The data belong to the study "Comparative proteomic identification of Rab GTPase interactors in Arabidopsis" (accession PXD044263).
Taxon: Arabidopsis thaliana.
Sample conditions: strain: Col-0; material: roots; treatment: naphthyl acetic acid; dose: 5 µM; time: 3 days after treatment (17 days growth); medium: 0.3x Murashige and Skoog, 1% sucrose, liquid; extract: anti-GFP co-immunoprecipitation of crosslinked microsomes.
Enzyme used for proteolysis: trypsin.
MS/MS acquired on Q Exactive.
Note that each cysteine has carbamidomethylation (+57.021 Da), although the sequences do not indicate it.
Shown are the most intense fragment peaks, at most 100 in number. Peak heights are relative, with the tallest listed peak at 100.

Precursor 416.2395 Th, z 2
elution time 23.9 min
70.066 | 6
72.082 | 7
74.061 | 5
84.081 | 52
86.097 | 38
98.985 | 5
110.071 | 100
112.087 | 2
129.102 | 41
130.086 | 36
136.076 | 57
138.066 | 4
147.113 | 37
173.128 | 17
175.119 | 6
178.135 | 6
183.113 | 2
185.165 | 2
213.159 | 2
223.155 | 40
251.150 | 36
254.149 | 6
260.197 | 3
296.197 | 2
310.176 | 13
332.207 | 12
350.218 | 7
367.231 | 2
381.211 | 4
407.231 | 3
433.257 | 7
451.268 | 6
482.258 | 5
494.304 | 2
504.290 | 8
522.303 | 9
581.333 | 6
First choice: HLVTAYK (almost certain, 99%)
Modified residues: none
Elemental formula: C39H62N10O10
Calculated mass: 830.4650 Da
Precursor error: -0.7 ppm
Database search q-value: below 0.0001
Order taken from the database: H1-L2
What each peak is: 110.071 (immonium H); 136.076 (immonium Y); 84.081 (immonium K-NH3); 129.102 (y1-H2O); 223.155 (a2); 86.097 (immonium L/I); 147.113 (y1); 130.086 (y1-NH3); 251.150 (b2); 310.176 (y2); 332.207 (b3-H2O); 522.303 (b5); 504.290 (b5-H2O); 433.257 (b4-H2O); 350.218 (b3); 72.082 (immonium V); 581.333 (y5); 451.268 (b4); 482.258 (y4); 74.061 (immonium T); 381.211 (y3); 407.231 (precursor-H2O++); 213.159 (int. LV); 185.165 (int. LV-CO)